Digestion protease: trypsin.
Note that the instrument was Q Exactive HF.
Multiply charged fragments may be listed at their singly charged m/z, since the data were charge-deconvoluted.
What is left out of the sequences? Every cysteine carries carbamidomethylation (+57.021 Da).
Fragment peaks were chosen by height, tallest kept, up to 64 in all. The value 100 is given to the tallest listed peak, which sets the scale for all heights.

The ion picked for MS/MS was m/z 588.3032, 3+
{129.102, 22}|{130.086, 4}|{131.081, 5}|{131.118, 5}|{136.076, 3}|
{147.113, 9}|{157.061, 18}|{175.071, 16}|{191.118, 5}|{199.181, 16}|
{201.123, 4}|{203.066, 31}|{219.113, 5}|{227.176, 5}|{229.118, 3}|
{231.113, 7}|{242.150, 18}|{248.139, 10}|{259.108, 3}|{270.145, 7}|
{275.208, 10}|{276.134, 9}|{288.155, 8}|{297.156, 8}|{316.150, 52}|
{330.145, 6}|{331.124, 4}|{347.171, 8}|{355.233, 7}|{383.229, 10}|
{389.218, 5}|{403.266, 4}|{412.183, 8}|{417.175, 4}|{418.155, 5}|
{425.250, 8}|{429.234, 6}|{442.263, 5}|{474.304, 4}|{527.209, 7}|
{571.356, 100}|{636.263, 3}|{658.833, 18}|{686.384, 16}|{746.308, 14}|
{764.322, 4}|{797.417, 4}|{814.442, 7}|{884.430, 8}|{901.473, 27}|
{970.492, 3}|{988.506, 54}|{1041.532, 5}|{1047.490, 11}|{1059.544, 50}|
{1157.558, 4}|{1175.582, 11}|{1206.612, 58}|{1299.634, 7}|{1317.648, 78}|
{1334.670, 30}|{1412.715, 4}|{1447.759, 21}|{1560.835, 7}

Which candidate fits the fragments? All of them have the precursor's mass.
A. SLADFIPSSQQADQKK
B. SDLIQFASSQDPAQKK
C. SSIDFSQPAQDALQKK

SDLIQFASSQDPAQKK (B). Matched b and y fragment ions: 4 for A, 17 for B and 5 for C.

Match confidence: very strong
Fragment annotation: y1 147.113; y2 275.208; y3 403.266; y4 474.304; y5 571.356; y6 686.384; y7 814.442; y8 901.473; y9 988.506; y10 1059.544; y11 1206.612; y12 1334.670; y13 1447.759; y14 1560.835; b2 203.066; b3 316.150; b4 429.234; y1-H2O 129.102; y1-NH3 130.086; y7-NH3 797.417; y9-H2O 970.492; y10-H2O 1041.532; y12-NH3 1317.648; y12-H2O 2+ 658.833; a2 175.071; a3 288.155; FA-CO internal 191.118; LI-CO internal 199.181; DL-CO internal 201.123; FA internal 219.113; LI internal 227.176; DL internal 229.118; IQ internal 242.150; QF-CO internal 248.139; QF internal 276.134; PAQ internal 297.156; SQD internal 331.124; QFA internal 347.171; LIQ internal 355.233; IQF internal 389.218; QDPA internal 412.183; SSQD internal 418.155; PAQK internal 425.250